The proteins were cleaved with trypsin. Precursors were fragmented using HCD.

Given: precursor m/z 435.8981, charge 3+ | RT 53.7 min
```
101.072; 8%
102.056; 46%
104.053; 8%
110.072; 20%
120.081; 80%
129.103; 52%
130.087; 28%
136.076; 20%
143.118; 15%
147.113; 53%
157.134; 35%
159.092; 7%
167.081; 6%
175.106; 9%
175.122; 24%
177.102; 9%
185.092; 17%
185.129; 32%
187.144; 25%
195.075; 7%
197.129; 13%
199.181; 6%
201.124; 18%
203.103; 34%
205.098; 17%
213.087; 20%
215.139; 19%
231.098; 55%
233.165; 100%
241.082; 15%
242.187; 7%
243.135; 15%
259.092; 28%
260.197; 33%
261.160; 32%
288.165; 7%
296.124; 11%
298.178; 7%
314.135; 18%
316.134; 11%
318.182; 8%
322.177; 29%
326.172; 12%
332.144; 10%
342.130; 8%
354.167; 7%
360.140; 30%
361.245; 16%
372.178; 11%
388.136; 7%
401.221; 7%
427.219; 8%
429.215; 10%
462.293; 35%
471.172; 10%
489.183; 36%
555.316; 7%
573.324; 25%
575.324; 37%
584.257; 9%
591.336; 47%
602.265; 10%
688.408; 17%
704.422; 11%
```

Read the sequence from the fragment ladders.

Given a precursor m/z of 435.8981 and a charge of 3+, the neutral mass equals 1304.672 Da.

Stepping through the y ions from the C-terminus, beginning from water plus a proton (19.018):
y1 147.113: +128.095 = K
y2 260.197: +113.084 = L/I
y3 361.245: +101.048 = T
y4 462.293: +101.048 = T
y5 591.336: +129.043 = E
y6 704.422: +113.086 = L/I
Subtract the last y ion from the whole peptide (MH+): 601.26 = residues not identified by this step

b series | from N-terminus | start H+ (1.007):
b2 231.098: +230.091 = a gap that fits E + T, or M + V (order open)
b3 360.140: +129.042 = E
b4 489.183: +129.043 = E
b5 602.265: +113.082 = L/I

Reading, N- to C-terminus: [gap 230.091]EELLETTLK (unresolved stretches are given as masses). L is written for L/I.

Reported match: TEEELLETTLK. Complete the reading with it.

TE weighs 230.090, for the gap of 230.091.
Whole peptide: calculated 1304.671 Da, measured 1304.672.

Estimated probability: 99%
Marked peaks:
231.098 → b2
147.113 → y1
129.103 → y1-H2O
591.336 → y5
102.056 → Imm-E
489.183 → b4
462.293 → y4
203.103 → a2
260.197 → y2
360.140 → b3
130.087 → y1-NH3
573.324 → y5-H2O
213.087 → b2-H2O
361.245 → y3
372.178 → int. EEL
704.422 → y6
332.144 → a3
471.172 → b4-H2O
602.265 → b5
584.257 → b5-H2O
342.130 → b3-H2O
388.136 → int. EEE
354.167 → int. EEL-H2O
242.187 → y2-H2O